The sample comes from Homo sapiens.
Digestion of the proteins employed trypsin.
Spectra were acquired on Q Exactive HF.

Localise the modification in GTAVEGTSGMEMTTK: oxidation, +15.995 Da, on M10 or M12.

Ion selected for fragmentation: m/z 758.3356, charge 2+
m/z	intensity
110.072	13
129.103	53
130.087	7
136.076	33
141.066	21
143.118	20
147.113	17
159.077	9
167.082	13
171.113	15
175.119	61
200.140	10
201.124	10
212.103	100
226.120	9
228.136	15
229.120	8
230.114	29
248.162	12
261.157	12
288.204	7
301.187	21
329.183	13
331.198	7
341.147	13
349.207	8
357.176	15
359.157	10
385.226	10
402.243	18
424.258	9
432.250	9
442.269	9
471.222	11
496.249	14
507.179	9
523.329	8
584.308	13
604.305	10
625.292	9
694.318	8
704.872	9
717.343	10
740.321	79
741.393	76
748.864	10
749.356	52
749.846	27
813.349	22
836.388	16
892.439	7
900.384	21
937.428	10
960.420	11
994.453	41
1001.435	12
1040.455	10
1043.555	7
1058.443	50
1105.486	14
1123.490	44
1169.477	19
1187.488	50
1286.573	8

Localized to M12: GTAVEGTSGMEM[Oxidation]TTK. Localization to M12 is in line with y4 at 496.249 and y5 at 625.292; localization to M10 is not.

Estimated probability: 0.98
Assigned peaks:
mz,ion
129.103,y1-H2O
130.087,y1-NH3
141.066,b2-H2O
147.113,y1
159.077,b2
212.103,b3-H2O
230.114,b3
248.162,y2
301.187,a4
329.183,b4
331.198,y3-H2O
349.207,y3
357.176,int. AVEG
432.250,y4-CH4SO
496.249,y4
625.292,y5
749.356,y7-CH4SO
813.349,y7
836.388,y8-CH4SO
900.384,y8
937.428,y9-CH4SO
994.453,y10-CH4SO
1001.435,y9
1040.455,y10-H2O
1058.443,y10
1123.490,y11-CH4SO
1169.477,y11-H2O
1187.488,y11
1286.573,y12